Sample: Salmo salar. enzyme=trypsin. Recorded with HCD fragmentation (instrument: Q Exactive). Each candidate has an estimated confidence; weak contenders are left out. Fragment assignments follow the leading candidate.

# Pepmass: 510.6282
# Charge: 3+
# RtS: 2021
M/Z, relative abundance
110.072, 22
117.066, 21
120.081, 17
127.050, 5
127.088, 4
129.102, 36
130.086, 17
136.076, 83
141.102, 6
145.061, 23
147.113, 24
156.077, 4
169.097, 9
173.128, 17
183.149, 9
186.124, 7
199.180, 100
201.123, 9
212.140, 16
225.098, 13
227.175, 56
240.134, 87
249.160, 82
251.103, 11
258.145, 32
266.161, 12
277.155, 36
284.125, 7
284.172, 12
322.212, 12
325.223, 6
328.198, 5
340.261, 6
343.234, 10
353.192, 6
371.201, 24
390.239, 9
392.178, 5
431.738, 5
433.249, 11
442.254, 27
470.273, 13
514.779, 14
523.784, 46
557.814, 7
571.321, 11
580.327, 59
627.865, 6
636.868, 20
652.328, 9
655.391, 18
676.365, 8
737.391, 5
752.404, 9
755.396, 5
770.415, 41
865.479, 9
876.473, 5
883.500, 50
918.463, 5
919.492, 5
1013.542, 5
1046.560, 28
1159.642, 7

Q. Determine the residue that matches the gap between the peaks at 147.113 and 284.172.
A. The peaks are 137.059 apart, matching histidine (H) with residue mass 137.059.

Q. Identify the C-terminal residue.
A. That is lysine (K).

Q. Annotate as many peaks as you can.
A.
- 147.113: y1 +K
- 284.172: y2 +H
- 371.201: y3 +S
- 470.273: y4 +V
- 655.391: y5 +K(cam)
- 328.198: y5^2
- 770.415: y6 +D
- 883.500: y7 +L
- 442.254: y7^2
- 1046.560: y8 +Y
- 523.784: y8^2
- 1159.642: y9 +L
- 580.327: y9^2
- 636.868: y10^2 +I
- 145.061: b2 +GS
- 258.145: b3 +L
- 129.102: y1-H2O
- 130.086: y1-NH3
- 266.161: y2-H2O
- 353.192: y3-H2O
- 752.404: y6-H2O
- 433.249: y7-H2O^2
- 514.779: y8-H2O^2
- 571.321: y9-H2O^2
- 627.865: y10-H2O^2
- 127.050: b2-H2O
- 240.134: b3-H2O
- 117.066: a2
- 173.128: internal SL-CO
- 199.180: internal LI-CO
- 201.123: internal SL
- 225.098: internal SH
- 227.175: internal LI
- 249.160: internal LY-CO
- 277.155: internal LY
- 340.261: internal LIL
- 390.239: internal ILY
- 392.178: internal YLD
- 110.072: immonium H
- 136.076: immonium Y

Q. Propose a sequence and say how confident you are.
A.
- GSLILYLDK(cam)VSHK, strong

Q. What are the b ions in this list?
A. b2 and b3.

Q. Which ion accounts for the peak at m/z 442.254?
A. m/z 442.254 is due to y7^2, that is, the last 7 residues (LDKVSHK), charge 2+.

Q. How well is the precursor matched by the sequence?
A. Expected m/z 510.6277; deviation +0.9 ppm.